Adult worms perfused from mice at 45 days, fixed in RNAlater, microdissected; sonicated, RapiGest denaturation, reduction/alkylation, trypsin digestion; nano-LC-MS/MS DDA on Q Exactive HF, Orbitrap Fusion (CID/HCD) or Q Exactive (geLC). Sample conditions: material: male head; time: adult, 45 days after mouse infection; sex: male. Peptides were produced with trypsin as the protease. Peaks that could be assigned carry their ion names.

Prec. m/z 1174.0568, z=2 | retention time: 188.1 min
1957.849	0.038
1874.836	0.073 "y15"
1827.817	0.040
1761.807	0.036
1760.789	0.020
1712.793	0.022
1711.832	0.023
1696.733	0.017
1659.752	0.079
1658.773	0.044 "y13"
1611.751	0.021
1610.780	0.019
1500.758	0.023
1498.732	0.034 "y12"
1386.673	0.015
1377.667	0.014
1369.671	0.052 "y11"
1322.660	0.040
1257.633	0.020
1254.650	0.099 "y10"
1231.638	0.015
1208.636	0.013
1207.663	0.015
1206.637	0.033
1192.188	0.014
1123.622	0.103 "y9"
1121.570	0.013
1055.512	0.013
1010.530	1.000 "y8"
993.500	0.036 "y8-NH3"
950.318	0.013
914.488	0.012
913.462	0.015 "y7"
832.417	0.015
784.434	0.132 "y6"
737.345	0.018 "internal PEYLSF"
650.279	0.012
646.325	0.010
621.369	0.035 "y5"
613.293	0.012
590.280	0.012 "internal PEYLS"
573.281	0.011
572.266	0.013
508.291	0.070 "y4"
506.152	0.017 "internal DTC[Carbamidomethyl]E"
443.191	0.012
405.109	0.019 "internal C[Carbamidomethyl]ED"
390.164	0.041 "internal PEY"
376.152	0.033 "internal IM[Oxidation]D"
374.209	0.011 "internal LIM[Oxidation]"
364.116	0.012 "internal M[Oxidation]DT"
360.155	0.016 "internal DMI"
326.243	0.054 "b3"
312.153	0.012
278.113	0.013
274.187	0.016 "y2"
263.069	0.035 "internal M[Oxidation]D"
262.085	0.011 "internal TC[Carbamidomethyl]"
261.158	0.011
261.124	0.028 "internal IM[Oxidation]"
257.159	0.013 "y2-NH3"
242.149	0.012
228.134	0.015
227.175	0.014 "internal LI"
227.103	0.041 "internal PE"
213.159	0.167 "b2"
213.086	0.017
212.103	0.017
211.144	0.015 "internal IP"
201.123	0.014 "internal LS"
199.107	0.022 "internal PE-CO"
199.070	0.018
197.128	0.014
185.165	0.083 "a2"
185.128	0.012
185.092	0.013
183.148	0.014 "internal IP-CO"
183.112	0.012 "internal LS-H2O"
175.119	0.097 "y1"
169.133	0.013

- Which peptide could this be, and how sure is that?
  VLIM[Oxidation]DTC[Carbamidomethyl]EDMIPEYLSFVR
Confidence: 0.99
Lower-ranked matches: none

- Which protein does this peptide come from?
  Putative heat shock protein (A0A3Q0KHG3), residues 355 to 373; the same sequence is also encoded elsewhere (other genes: 1).